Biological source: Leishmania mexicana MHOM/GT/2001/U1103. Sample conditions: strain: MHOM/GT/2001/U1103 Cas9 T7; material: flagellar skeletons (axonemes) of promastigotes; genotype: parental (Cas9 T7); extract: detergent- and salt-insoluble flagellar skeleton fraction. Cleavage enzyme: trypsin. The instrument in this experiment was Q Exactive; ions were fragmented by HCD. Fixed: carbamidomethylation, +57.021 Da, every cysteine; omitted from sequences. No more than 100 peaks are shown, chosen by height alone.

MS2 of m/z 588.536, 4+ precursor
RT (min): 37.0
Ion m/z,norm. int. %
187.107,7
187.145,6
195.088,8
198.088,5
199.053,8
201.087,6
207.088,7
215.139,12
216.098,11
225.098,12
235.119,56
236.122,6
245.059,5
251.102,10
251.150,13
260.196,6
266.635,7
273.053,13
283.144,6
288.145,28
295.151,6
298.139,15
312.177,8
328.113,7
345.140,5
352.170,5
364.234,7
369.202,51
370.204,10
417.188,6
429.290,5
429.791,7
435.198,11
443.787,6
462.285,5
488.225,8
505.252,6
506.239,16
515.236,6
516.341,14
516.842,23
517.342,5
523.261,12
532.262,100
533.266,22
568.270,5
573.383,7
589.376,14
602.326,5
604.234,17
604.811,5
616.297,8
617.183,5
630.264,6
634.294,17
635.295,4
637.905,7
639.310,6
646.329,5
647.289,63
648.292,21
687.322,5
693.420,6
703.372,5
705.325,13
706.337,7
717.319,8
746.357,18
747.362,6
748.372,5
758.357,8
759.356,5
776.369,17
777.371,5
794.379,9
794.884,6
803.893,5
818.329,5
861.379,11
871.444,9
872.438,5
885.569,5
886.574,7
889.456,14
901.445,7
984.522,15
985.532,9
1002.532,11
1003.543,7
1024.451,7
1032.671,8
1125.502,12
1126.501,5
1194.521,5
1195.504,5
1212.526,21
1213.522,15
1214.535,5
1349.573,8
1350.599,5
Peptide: HPAEAQAALLHSTYDVDYGHR
Chance of being right: 99%
PTMs: none
Chemical formula: C103H151N31O33
Theoretical neutral mass: 2350.1091 Da
Bond coverage: 17 of 20
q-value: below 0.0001
Protein match: Uncharacterized protein (LMXM_05_0370, E9AKE3)
Taxon: Leishmania mexicana
Order not fixed by the main ion series: H1-P2, A3-E4, H20-R21
Annotated peaks:
ion	m/z
int GH	195.088
int AE	201.087
int HS-H2O	207.088
int HS	225.098
b2	235.119
b2 M+1	236.122
int LH	251.150
y4^2+	266.635
b3-H2O	288.145
y2-NH3	295.151
int PAE	298.139
y2	312.177
y3-NH3	352.170
int LLH	364.234
y3	369.202
y3 M+1	370.204
b4-H2O	417.188
b4	435.198
y12^3+	488.225
b5	506.239
y4-NH3	515.236
y4	532.262
y4 M+1	533.266
int PAEAQA	568.270
b12-H2O^2+	604.811
y5-NH3	630.264
b6	634.294
b6 M+1	635.295
y5	647.289
y5 M+1	648.292
b7-H2O	687.322
b7	705.325
y19^3+	706.337
y6	746.357
y6 M+1	747.362
a8	748.372
b8-H2O	758.357
b8-H2O M+1	759.356
b8	776.369
b8 M+1	777.371
b15-H2O^2+	794.379
b15-H2O^2+ M+1	794.884
y7	861.379
b9-H2O	871.444
b9	889.456
b10-H2O	984.522
b10-H2O M+1	985.532
b10	1002.532
b10 M+1	1003.543
y8	1024.451
y9	1125.502
y9 M+1	1126.501
y10-H2O	1194.521
y10-NH3	1195.504
y10	1212.526
y10 M+1	1213.522
y10 M+2	1214.535
y11	1349.573